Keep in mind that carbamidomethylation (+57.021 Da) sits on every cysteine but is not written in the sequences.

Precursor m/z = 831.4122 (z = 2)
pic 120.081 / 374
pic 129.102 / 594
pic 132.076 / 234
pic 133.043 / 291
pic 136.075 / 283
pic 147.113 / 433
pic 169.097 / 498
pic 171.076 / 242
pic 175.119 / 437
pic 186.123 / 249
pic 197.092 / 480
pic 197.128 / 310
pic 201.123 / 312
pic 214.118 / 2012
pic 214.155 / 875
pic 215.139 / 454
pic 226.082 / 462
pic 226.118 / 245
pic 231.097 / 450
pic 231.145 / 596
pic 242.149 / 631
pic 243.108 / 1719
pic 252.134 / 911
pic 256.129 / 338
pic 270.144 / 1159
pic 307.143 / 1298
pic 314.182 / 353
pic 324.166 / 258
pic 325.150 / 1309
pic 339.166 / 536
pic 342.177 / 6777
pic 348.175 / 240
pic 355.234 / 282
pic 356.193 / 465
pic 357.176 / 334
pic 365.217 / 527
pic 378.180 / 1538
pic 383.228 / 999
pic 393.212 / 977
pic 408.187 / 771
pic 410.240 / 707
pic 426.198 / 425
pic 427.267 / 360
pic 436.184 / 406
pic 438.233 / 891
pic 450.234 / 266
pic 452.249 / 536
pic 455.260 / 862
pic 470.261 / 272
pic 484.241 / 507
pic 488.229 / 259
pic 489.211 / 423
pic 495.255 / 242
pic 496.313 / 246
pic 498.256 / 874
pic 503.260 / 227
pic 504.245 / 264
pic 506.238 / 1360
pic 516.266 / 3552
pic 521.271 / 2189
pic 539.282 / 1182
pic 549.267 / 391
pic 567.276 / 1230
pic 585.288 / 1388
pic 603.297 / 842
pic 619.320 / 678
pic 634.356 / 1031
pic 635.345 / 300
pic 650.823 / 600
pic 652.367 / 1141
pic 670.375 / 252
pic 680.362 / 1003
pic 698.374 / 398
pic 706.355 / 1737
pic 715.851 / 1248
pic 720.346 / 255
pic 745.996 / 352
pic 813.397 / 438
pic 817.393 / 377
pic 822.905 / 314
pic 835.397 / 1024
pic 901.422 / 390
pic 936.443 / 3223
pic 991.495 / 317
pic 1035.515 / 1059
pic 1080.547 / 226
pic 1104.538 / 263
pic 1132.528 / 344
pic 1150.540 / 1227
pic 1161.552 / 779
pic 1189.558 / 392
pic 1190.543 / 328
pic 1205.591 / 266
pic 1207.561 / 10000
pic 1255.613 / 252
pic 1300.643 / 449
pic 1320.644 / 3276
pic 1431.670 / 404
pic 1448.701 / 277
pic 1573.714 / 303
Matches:
  VNQIGS[Formyl]VTESLQACK (85%)
  VNQIGS[Formyl]VTESIQACK (5%)
These differ only by I and L, which have the same mass.
PTMs: formylation on S6
Error: +0.5 ppm
Neutral mass: 1660.810 Da
Labelled peaks for the first candidate: 147.113 y1; 307.143 y2; 378.180 y3; 506.238 y4; 619.320 y5; 706.355 y6; 835.397 y7; 936.443 y8; 1035.515 y9; 1150.540 y10; 1207.561 y11; 1320.644 y12; 1448.701 y13; 214.118 b2; 342.177 b3; 455.260 b4; 129.102 y1-H2O; 488.229 y4-H2O; 489.211 y4-NH3; 817.393 y7-H2O; 1132.528 y10-H2O; 1189.558 y11-H2O; 1190.543 y11-NH3; 1431.670 y13-NH3; 715.851 y13-H2O(2+); 197.092 b2-NH3; 324.166 b3-H2O; 325.150 b3-NH3; 438.233 b4-NH3; 495.255 b5-NH3; 186.123 a2; 314.182 a3; 427.267 a4; 822.905 prec-NH3(2+); 201.123 int(VT); 214.155 int(QI-CO); 231.097 int(TE); 242.149 int(QI); 243.108 int(NQ); 356.193 int(NQI); 133.043 immonium C(cam)

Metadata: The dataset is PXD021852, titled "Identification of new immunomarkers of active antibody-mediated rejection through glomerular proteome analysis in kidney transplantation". The sample was obtained from Homo sapiens. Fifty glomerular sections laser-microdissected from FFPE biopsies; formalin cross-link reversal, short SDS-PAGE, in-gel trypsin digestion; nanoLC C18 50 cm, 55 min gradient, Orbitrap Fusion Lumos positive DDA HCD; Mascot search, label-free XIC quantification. Protease for the digest: trypsin. Data acquired on Orbitrap Fusion Lumos.